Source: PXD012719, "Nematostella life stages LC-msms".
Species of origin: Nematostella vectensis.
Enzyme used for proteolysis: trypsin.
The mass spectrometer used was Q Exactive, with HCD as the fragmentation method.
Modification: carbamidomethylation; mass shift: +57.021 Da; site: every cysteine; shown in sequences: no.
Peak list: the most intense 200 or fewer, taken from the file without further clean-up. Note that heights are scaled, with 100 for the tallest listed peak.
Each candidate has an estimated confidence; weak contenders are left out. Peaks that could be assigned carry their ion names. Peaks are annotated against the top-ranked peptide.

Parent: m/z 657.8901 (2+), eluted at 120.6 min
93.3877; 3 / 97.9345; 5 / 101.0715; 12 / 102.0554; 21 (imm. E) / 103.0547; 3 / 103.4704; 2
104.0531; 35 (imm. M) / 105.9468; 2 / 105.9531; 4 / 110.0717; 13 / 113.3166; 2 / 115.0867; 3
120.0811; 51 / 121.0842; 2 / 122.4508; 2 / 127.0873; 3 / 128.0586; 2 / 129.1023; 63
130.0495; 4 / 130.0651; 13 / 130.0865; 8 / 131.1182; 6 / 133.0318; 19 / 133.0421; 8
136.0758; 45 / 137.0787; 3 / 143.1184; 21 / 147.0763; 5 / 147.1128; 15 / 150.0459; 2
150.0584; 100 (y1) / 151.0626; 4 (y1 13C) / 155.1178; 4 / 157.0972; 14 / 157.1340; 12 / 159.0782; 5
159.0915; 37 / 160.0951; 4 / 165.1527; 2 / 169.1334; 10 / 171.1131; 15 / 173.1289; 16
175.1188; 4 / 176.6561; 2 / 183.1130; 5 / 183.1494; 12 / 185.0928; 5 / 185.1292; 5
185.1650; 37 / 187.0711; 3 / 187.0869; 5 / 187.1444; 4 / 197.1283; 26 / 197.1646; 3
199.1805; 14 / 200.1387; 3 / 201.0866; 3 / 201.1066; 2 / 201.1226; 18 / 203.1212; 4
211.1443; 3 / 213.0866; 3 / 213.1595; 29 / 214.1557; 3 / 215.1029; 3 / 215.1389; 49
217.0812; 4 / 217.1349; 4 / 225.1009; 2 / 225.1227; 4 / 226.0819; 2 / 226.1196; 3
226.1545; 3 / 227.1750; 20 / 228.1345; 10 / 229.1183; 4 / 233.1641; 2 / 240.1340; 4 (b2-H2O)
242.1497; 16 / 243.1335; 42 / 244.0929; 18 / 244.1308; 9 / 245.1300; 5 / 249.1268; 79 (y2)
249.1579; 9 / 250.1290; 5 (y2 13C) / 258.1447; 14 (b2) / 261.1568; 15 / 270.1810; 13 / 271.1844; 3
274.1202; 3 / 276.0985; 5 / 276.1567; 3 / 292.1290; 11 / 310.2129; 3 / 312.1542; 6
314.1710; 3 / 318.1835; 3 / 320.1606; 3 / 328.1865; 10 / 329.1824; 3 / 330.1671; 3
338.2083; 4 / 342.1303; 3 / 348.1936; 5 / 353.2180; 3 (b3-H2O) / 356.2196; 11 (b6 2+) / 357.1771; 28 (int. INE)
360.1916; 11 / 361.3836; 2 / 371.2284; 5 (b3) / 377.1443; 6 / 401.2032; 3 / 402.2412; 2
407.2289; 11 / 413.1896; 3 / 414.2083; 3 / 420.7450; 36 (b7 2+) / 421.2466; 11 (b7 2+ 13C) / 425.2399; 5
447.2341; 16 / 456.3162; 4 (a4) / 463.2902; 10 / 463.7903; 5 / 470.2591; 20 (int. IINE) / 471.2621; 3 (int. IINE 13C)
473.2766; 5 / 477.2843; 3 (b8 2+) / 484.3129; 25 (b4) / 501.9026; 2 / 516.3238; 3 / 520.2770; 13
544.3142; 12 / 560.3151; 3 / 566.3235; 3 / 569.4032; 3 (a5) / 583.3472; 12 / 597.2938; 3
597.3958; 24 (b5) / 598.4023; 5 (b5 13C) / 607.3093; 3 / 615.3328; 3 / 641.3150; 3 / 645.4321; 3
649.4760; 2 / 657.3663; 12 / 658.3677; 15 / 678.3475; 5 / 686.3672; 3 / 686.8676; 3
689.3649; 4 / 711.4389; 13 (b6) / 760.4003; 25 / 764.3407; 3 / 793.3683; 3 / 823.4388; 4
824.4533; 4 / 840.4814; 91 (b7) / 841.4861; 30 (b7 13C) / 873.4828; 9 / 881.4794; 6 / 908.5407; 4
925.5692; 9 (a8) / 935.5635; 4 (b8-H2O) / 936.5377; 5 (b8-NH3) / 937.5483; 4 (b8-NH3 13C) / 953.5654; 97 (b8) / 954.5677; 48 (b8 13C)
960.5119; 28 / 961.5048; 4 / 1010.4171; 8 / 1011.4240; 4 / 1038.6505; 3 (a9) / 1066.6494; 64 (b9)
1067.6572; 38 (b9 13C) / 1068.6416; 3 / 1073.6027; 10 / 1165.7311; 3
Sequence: KELIINEILVM [0.99]
PTMs: none
Chemical formula: C60H107N13O17S
Monoisotopic mass: 1313.7629 Da
Mass error: +2.1 ppm
Bonds covered: 9 of 10
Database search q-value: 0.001
Protein's organism: Nematostella vectensis
Cleavage: one end was not made by the enzyme